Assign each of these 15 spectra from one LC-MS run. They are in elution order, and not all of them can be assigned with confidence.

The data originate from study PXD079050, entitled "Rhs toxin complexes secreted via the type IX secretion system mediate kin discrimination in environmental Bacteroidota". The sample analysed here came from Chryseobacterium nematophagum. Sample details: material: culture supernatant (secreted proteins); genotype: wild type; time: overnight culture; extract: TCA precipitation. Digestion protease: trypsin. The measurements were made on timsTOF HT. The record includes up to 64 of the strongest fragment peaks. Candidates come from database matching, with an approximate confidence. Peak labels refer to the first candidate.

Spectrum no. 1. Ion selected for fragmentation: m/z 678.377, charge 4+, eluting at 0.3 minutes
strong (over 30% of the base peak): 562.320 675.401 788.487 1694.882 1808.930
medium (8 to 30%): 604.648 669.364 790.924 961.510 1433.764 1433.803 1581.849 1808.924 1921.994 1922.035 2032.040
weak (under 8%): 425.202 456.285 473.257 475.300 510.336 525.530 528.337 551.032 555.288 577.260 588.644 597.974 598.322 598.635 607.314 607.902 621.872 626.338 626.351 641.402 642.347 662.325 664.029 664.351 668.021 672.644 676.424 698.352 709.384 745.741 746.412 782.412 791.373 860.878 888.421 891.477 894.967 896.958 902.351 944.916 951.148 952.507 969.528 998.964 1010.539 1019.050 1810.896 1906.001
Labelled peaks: b_4 = 456.285, y_5 = 562.320, y_6 = 675.401, y_13-NH3 2+ = 709.384, b_21 3+ = 745.741, b_15-NH3 2+ = 782.412, y_7 = 788.487, b_15 2+ = 790.924, b_18-H2O 2+ = 952.507, b_18 2+ = 961.510, b_14 = 1433.764, b_16 = 1694.882, b_17 = 1808.930, b_18 = 1921.994
Candidate peptides:
* VKVEAIGEAHIQASFNNIIISLTNK as its M+1 isotope | 85%
* none of these | 15%
Mods: none | Molecular formula: C121H201N33O37 | Matched intensity: 57%

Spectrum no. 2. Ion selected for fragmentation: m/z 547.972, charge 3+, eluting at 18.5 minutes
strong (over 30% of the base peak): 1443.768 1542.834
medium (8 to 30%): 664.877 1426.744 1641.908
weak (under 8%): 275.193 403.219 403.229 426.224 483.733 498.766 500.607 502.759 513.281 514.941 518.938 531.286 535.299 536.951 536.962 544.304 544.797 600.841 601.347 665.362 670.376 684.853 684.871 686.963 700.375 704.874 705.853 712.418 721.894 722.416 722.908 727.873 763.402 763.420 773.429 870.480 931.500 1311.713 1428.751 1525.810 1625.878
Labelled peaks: y_3 = 403.229, y_4-H2O = 513.281, y_4 = 531.286, y_9-H2O 2+ = 535.299, y_9 2+ = 544.304, y_10 2+ = 600.841, y_11 2+ = 664.877, b_12 2+ = 684.871, y_13-NH3 2+ = 763.402, y_6 = 773.429, y_8 = 931.500, y_11-NH3 = 1311.713, y_12-NH3 = 1426.744, y_12 = 1443.768, y_13-NH3 = 1525.810, y_13 = 1542.834, precursor = 1641.908
Candidate peptides:
* VVN(deam)QIRGTNKQEVR | 85%
* VVNQ(deam)IRGTNKQEVR | 10%
The fragments leave the site open.
Mods: deamidation on N3 | Molecular formula: C68H120N24O23 | Matched intensity: 82% | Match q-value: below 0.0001

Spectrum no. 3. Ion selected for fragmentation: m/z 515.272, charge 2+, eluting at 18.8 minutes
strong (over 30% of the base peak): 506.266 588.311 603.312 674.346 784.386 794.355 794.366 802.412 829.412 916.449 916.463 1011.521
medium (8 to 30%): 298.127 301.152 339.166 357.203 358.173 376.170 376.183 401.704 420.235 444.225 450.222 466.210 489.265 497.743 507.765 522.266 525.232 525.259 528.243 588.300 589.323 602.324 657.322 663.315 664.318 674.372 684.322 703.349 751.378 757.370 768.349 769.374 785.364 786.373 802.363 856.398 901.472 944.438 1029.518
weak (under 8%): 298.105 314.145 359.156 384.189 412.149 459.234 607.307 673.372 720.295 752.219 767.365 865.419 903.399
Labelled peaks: int QAN = 314.145, b_3-NH3 = 339.166, y_3-H2O = 358.173, y_3-NH3 = 359.156, y_3 = 376.183, y_7 2+ = 401.704, y_4 = 489.265, precursor-H2O 2+ = 506.266, y_5 = 603.312, y_6-NH3 = 657.322, y_6 = 674.346, b_7-NH3 = 751.378, y_7 = 802.412, b_8-H2O = 865.419, y_8 = 901.472
Candidate peptides:
* QVQANLNN(deam)K | 65%
* QVQANLN(deam)NK | 35%
The fragments leave the site open.

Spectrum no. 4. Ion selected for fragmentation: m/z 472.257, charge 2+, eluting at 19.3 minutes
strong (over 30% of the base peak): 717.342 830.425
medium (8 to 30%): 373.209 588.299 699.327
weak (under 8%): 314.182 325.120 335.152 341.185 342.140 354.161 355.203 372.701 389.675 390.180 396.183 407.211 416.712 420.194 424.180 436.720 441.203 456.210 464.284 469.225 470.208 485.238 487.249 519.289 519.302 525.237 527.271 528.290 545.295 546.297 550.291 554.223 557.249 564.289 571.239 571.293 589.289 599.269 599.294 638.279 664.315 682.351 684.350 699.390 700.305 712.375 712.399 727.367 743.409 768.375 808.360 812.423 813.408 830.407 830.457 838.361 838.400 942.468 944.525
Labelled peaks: y_3 = 373.209, y_4 = 487.249, y_5 = 588.299, y_6-H2O = 699.327, y_6 = 717.342, y_7-H2O = 812.423, y_7 = 830.425
Candidate peptides:
* IIETNPQ(deam)K | 95%
Mods: deamidation on Q7 | Molecular formula: C41H70N10O15 | Matched intensity: 67% | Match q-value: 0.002

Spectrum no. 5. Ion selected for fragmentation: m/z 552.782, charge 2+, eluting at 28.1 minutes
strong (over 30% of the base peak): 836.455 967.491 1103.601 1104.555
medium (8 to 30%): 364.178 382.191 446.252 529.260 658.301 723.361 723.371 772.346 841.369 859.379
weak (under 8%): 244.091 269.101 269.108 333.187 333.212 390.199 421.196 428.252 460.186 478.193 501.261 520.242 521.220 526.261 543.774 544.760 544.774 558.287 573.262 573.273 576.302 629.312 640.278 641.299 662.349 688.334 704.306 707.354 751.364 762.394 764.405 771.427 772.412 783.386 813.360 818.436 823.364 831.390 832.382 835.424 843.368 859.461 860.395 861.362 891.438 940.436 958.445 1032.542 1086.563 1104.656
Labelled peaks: int Q(deam)N = 244.091, b_2 = 269.108, y_3 = 333.212, b_3-H2O = 364.178, b_3 = 382.191, int FQ(deam)NS = 478.193, b_4 = 529.260, precursor-H2O 2+ = 543.774, y_5-H2O = 558.287, y_5 = 576.302, b_5 = 658.301, y_6 = 723.371, b_6 = 772.346, y_7-H2O = 818.436, y_7 = 836.455, b_7-H2O = 841.369, b_7 = 859.379, b_8-H2O = 940.436, b_8 = 958.445, y_8 = 967.491, precursor = 1104.555
Candidate peptides:
* HMLFQ(deam)NSVK | 90%
* HMLFQN(deam)SVK | 5%
The fragments leave the site open.
Mods: deamidation on Q5 | Molecular formula: C49H77N13O14S | Matched intensity: 63% | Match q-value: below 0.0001

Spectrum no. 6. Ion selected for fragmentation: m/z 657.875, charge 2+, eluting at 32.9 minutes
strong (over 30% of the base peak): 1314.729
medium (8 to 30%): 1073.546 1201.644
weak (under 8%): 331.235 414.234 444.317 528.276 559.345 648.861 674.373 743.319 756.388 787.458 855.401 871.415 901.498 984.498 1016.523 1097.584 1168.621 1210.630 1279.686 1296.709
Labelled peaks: y_3 = 331.235, b_4 = 414.234, y_4 = 444.317, b_5 = 528.276, y_5 = 559.345, precursor-H2O 2+ = 648.861, y_6 = 674.373, b_7 = 756.388, y_7 = 787.458, b_8 = 871.415, y_8 = 901.498, b_9 = 984.498, y_9 = 1016.523, y_10 = 1073.546, b_10 = 1097.584, b_11 = 1168.621, y_11 = 1201.644, precursor = 1314.729
Candidate peptides:
* IKGDNIDN(deam)ILAK | 99%
Mods: deamidation on N8 | Molecular formula: C57H99N15O20 | Matched intensity: 95% | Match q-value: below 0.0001

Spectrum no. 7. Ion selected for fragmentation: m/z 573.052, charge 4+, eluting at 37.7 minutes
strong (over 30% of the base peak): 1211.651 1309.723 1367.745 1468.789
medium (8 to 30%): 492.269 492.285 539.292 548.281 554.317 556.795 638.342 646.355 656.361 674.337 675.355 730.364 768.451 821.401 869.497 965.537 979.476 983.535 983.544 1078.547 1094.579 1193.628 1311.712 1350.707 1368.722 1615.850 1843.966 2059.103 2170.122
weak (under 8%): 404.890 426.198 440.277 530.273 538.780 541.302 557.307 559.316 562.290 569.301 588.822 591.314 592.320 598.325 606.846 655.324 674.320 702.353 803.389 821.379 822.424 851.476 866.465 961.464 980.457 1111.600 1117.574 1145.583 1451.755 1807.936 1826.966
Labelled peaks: y_3 = 440.277, y_8 2+ = 492.269, y_14 3+ = 539.292, b_5-H2O = 541.302, y_9-NH3 2+ = 548.281, y_4 = 554.317, y_9 2+ = 556.795, b_5 = 559.316, y_5-NH3 = 638.342, b_6 = 674.337, y_6 = 768.451, b_7-H2O = 803.389, b_7 = 821.401, y_7-H2O = 851.476, y_7 = 869.497, b_9-H2O = 961.464, y_8-H2O = 965.537, b_9 = 979.476, y_8 = 983.535, b_10 = 1078.547, y_19 2+ = 1094.579, y_10-H2O = 1193.628, y_10 = 1211.651, y_12-NH3 = 1350.707, y_12 = 1367.745, y_13-NH3 = 1451.755, y_13 = 1468.789, y_14 = 1615.850, y_16-NH3 = 1826.966, y_16 = 1843.966, y_18 = 2059.103, y_19-H2O = 2170.122
Candidate peptides:
* TESKLDFTGVVQ(deam)NTITNHKR | 95%
Mods: deamidation on Q12 | Molecular formula: C98H161N29O34 | Matched intensity: 66% | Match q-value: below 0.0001

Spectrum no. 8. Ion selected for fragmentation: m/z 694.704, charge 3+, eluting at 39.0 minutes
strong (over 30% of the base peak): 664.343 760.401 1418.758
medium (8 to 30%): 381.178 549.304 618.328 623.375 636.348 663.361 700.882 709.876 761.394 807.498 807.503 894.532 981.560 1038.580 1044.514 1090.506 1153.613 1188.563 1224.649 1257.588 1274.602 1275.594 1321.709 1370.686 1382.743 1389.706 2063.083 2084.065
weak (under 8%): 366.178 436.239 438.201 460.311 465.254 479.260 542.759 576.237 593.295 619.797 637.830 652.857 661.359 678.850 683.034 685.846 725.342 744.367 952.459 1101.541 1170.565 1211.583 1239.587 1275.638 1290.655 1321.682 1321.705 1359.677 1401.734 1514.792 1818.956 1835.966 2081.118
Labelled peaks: b_3 = 366.178, int PPAD = 381.178, int PPADG = 438.201, y_4 = 460.311, b_9 2+ = 465.254, b_4 = 479.260, b_11-NH3 2+ = 542.759, y_5 = 623.375, a_6 = 636.348, y_13 2+ = 661.359, b_6 = 664.343, b_14-H2O 2+ = 685.846, y_14-H2O 2+ = 700.882, y_14 2+ = 709.876, b_7-NH3 = 744.367, b_7 = 761.394, y_7 = 807.498, y_8 = 894.532, y_9 = 981.560, y_10 = 1038.580, b_10 = 1044.514, b_11 = 1101.541, y_11 = 1153.613, b_12-H2O = 1170.565, b_12 = 1188.563, y_12 = 1224.649, b_13-H2O = 1257.588, b_13 = 1275.594, y_13 = 1321.705, b_14-H2O = 1370.686, y_14-NH3 = 1401.734, y_14 = 1418.758, y_15-H2O = 1514.792, y_18-H2O = 1835.966
Candidate peptides:
* VQ(deam)HIANPPADGSSIAYTLVK | 95%
Mods: deamidation on Q2 | Molecular formula: C93H148N24O30 | Matched intensity: 65%

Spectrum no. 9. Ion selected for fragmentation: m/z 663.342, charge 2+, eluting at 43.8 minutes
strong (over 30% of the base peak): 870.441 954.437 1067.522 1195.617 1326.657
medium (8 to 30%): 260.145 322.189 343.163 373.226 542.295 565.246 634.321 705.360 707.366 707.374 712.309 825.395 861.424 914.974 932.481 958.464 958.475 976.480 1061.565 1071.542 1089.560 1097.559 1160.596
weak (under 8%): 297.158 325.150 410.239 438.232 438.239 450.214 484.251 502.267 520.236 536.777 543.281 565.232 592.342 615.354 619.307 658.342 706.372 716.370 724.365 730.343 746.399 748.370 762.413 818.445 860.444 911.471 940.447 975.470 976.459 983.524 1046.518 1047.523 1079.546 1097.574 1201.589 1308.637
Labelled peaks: b_3-H2O = 325.150, b_3 = 343.163, b_4-H2O = 438.232, b_9-NH3 2+ = 536.777, y_5 = 592.342, b_5 = 619.307, y_6 = 707.374, y_7 = 870.441, b_8-H2O = 958.464, b_8 = 976.480, y_8 = 983.524, a_9 = 1061.565, b_9-H2O = 1071.542, b_9 = 1089.560, y_9 = 1097.559, b_10 = 1160.596
Candidate peptides:
* EVNLYN(deam)KNLAF | 80%
* EVNLYNKN(deam)LAF | 20%
The fragments leave the site open.

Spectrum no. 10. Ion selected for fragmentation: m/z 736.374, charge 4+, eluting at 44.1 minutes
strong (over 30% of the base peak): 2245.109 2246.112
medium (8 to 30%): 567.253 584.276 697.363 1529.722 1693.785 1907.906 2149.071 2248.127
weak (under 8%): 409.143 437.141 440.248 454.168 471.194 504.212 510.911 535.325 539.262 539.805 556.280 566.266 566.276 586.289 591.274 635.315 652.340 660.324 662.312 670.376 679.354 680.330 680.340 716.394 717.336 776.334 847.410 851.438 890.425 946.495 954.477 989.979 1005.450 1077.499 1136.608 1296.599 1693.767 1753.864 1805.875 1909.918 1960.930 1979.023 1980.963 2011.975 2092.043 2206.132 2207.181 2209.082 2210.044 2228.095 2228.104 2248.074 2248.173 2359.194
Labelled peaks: int PGIAT = 440.248, b_4-NH3 = 454.168, b_4 = 471.194, y_13 3+ = 510.911, b_5-H2O = 566.266, b_5-NH3 = 567.253, b_5 = 584.276, y_5 = 591.274, y_17 3+ = 660.324, y_6 = 662.312, b_6-H2O = 679.354, b_6-NH3 = 680.340, b_6 = 697.363, y_12 2+ = 717.336, b_8 = 851.438, y_8 = 890.425, y_17 2+ = 989.979, y_9 = 1005.450, b_11 = 1136.608, y_11 = 1296.599, y_14 = 1693.785, y_16 = 1907.906, y_17-H2O = 1960.930, y_18 = 2092.043, y_19 = 2149.071, y_20-H2O = 2228.095, y_20 = 2246.112, y_21 = 2359.194
Candidate peptides:
* QNNNLIPGIATLYPHKYDIDANNQ(deam)SK | 40%
* QNNNLIPGIATLYPHKYDIDANN(deam)QSK | 30%
* QNNNLIPGIATLYPHKYDIDAN(deam)NQSK | 30%
The fragments leave the site open.

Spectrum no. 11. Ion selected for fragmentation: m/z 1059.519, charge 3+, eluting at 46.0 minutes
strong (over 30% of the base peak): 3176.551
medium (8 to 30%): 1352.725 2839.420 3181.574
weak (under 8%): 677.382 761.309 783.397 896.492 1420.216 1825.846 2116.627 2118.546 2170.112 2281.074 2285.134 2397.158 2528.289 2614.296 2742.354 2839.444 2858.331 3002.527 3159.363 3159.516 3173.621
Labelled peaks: b_7-H2O = 761.309, y_7 = 783.397, y_8 = 896.492, y_12 = 1352.725, y_25 2+ = 1420.216, y_19 = 2170.112, b_20 = 2281.074, y_20 = 2285.134, y_23 = 2614.296, y_24 = 2742.354, y_25 = 2839.420, y_26 = 3002.527, precursor = 3176.551
Candidate peptides:
* SSYPQSQ(deam)LDPYIKSDNPPVYISTVTYGR | 35%
* SSYPQSQ(deam)IDPYIKSDNPPVYISTVTYGR | 35%
* SSYPQ(deam)SQLDPYIKSDNPPVYISTVTYGR | 20%

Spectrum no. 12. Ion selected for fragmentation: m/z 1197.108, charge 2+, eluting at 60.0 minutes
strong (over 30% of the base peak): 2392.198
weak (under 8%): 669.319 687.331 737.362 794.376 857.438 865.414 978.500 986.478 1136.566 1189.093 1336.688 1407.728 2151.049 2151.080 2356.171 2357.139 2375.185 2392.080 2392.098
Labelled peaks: b_8-H2O = 669.319, b_8 = 687.331, y_6 = 737.362, y_7 = 794.376, b_10 = 857.438, y_8 = 865.414, y_9 = 978.500, b_11 = 986.478, y_11 = 1136.566, y_13 = 1336.688, y_14 = 1407.728, y_23 = 2151.080
Candidate peptides:
* Q(deam)LGGSATAGLEASLGTLAGNFDSVR | 85%
* none of these | 15%
Mods: deamidation on Q1 | Molecular formula: C101H165N29O38 | Matched intensity: 17% | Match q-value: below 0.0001

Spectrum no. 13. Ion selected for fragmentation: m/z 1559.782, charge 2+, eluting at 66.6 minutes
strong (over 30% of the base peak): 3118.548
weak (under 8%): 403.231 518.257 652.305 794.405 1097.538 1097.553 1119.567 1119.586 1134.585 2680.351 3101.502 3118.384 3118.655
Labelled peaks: y_5 = 403.231, y_6 = 518.257, b_7 = 652.305, y_8 = 794.405, b_11 = 1097.538, y_11 = 1119.567, y_27 = 2680.351, precursor = 3118.548
Candidate peptides:
* AGFYGGVFANIPVASSFSVQPEVLYN(deam)GAGAK | 60%
* none of these | 40%

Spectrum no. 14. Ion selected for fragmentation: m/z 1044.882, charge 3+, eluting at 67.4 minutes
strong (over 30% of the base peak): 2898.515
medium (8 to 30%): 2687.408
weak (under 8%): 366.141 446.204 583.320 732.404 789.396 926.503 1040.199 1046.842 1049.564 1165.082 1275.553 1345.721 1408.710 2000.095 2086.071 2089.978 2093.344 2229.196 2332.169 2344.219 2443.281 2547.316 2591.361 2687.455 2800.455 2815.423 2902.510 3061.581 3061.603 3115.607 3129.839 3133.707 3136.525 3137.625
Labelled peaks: b_4 = 446.204, b_7 = 789.396, y_21 = 2229.196, y_22 = 2344.219, y_23 = 2443.281, y_25 = 2687.408, y_27 = 2898.515, y_28 = 3061.581
Candidate peptides:
* AYPNPFVDEVTISDIANVNKVLVN(deam)DISGK | 20%
* AYPNPFVDEVTISDIANVN(deam)KVLVNDISGK | 15%
* AYPNPFVDEVTISDIAN(deam)VNKVLVNDISGK | 15%
* none of these | 50%
The fragments leave the site open.

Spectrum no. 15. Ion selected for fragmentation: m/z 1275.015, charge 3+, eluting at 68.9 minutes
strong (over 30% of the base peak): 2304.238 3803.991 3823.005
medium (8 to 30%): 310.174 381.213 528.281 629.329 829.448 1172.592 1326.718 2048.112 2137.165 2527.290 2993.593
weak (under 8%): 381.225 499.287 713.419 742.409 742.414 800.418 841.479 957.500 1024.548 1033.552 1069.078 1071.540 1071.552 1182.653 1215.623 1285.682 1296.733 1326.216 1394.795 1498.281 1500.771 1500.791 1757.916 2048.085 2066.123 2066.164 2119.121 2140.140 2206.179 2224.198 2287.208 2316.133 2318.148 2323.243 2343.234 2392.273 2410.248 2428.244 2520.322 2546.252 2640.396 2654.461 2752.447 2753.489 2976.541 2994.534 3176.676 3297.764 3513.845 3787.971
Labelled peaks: y_2 = 310.174, y_3 = 381.213, b_5 = 499.287, y_4 = 528.281, y_5 = 629.329, b_7 = 713.419, y_6 = 742.414, y_14 2+ = 800.418, y_7 = 829.448, b_8 = 841.479, y_8 = 957.500, y_9 = 1071.552, y_10 = 1172.592, b_11 = 1182.653, y_11 = 1285.682, b_13 = 1394.795, y_13 = 1500.771, y_16 = 1757.916, b_19-H2O = 2048.112, b_19 = 2066.123, b_20-H2O = 2119.121, b_20 = 2137.165, b_21-H2O = 2206.179, b_21 = 2224.198, y_21 = 2316.133, b_22 = 2323.243, b_23-H2O = 2392.273, b_23 = 2410.248, b_24-H2O = 2520.322, b_26 = 2752.447, b_28-H2O = 2976.541, b_28 = 2994.534, b_30-H2O = 3176.676, b_33 = 3513.845, precursor = 3823.005
Candidate peptides:
* TIGNITLQQNVIVLNDQ(deam)SIASVSQITNQSLTFAYK | 50%
* TIGNITLQQNVIVLN(deam)DQSIASVSQITNQSLTFAYK | 40%
The fragments leave the site open.